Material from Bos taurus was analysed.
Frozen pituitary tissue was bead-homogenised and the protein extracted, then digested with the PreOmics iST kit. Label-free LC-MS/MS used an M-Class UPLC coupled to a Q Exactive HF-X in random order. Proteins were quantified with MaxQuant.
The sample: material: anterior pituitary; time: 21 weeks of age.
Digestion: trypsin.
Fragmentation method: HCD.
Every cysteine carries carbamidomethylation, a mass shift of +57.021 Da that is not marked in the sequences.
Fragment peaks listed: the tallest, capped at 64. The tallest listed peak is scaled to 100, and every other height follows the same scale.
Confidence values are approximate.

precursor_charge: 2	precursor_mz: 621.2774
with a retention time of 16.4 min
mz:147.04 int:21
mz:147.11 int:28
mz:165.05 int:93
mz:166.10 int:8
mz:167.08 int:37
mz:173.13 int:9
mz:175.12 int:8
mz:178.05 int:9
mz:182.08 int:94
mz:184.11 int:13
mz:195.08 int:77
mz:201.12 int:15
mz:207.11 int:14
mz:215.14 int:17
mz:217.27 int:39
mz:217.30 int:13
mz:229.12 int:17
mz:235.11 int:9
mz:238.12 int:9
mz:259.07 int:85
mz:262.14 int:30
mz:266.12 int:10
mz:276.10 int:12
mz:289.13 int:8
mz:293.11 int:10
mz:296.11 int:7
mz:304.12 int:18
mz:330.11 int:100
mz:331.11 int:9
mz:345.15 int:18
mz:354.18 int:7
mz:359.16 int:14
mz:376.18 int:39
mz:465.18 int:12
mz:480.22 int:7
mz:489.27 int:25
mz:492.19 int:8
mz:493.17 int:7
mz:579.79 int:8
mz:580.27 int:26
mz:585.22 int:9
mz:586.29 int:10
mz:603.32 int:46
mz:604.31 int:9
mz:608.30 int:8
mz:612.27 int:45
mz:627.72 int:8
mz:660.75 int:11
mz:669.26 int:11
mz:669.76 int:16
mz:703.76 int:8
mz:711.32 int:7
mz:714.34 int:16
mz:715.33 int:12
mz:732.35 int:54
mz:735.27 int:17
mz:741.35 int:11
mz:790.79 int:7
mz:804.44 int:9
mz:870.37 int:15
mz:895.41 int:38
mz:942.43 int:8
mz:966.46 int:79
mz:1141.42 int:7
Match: QM(+15.99)AYENLNDK, probability 99%
Modified residues: oxidation on M2 | Molecular formula: C51H80N14O20S | Calculated mass: 1240.5394 Da | Precursor mass error: +0.7 ppm | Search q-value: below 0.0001 | Protein match: Secretogranin-2 (SCG2, P20616) | Location: 487-496 | Residues whose order the peaks leave open: Q1-M2
Peak assignments:
mz:147.04 int:21 (unknown)
mz:147.11 int:28 (y1)
mz:165.05 int:93 (unknown)
mz:166.10 int:8 (unknown)
mz:167.08 int:37 (unknown)
mz:173.13 int:9 (unknown)
mz:175.12 int:8 (unknown)
mz:178.05 int:9 (unknown)
mz:182.08 int:94 (unknown)
mz:184.11 int:13 (unknown)
mz:195.08 int:77 (unknown)
mz:201.12 int:15 (unknown)
mz:207.11 int:14 (AY-CO internal)
mz:215.14 int:17 (unknown)
mz:217.27 int:39 (unknown)
mz:217.30 int:13 (unknown)
mz:229.12 int:17 (unknown)
mz:235.11 int:9 (AY internal)
mz:238.12 int:9 (unknown)
mz:259.07 int:85 (b2-NH3)
mz:262.14 int:30 (y2)
mz:266.12 int:10 (unknown)
mz:276.10 int:12 (b2)
mz:289.13 int:8 (unknown)
mz:293.11 int:10 (YE internal)
mz:296.11 int:7 (unknown)
mz:304.12 int:18 (unknown)
mz:330.11 int:100 (b3-NH3)
mz:331.11 int:9 (unknown)
mz:345.15 int:18 (unknown)
mz:354.18 int:7 (unknown)
mz:359.16 int:14 (y3-NH3)
mz:376.18 int:39 (y3)
mz:465.18 int:12 (unknown)
mz:480.22 int:7 (unknown)
mz:489.27 int:25 (y4)
mz:492.19 int:8 (b4-H2O)
mz:493.17 int:7 (b4-NH3)
mz:579.79 int:8 (unknown)
mz:580.27 int:26 (unknown)
mz:585.22 int:9 (unknown)
mz:586.29 int:10 (y5-NH3)
mz:603.32 int:46 (y5)
mz:604.31 int:9 (unknown)
mz:608.30 int:8 (unknown)
mz:612.27 int:45 (precursor-H2O++)
mz:627.72 int:8 (unknown)
mz:660.75 int:11 (unknown)
mz:669.26 int:11 (unknown)
mz:669.76 int:16 (unknown)
mz:703.76 int:8 (unknown)
mz:711.32 int:7 (unknown)
mz:714.34 int:16 (y6-H2O)
mz:715.33 int:12 (y6-NH3)
mz:732.35 int:54 (y6)
mz:735.27 int:17 (b6-H2O)
mz:741.35 int:11 (unknown)
mz:790.79 int:7 (unknown)
mz:804.44 int:9 (unknown)
mz:870.37 int:15 (unknown)
mz:895.41 int:38 (y7)
mz:942.43 int:8 (unknown)
mz:966.46 int:79 (y8)
mz:1141.42 int:7 (unknown)